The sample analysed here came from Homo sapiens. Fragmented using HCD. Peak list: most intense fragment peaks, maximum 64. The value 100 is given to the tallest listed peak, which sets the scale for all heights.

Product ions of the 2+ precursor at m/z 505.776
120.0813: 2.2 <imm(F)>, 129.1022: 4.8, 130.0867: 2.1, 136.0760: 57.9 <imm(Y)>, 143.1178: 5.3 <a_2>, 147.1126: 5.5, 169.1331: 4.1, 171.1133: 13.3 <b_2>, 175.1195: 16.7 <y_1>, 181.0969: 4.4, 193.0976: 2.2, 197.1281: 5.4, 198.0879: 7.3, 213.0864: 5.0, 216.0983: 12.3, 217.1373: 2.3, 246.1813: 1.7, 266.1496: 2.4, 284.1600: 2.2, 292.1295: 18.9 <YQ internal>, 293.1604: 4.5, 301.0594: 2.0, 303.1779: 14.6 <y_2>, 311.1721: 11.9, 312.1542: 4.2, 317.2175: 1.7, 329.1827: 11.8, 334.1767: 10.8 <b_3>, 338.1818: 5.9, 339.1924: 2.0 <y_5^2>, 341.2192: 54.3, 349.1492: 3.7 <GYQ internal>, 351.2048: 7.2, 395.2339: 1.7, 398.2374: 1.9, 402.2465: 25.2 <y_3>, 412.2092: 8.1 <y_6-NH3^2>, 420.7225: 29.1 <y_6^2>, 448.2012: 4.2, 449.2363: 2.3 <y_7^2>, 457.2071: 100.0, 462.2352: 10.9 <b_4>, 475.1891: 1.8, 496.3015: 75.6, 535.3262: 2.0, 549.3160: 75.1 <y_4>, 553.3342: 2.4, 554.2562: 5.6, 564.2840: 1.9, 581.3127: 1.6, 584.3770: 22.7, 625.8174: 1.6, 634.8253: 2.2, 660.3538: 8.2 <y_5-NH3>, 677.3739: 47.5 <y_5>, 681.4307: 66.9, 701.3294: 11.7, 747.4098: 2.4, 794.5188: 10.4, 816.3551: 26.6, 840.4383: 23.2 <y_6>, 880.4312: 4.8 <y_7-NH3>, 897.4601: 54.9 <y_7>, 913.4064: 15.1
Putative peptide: LGYQFVQR [near certain]
Molecular formula: C47H71N13O12
Calculated monoisotopic mass: 1009.5345 Da
Share of listed intensity explained: 45%
Bonds covered: 7 of 7
Protein: Mitochondrial Rho GTPase 2 (RHOT2, Q8IXI1)
Precursor neutral mass: 1009.537 Da
Residues whose order the peaks leave open: none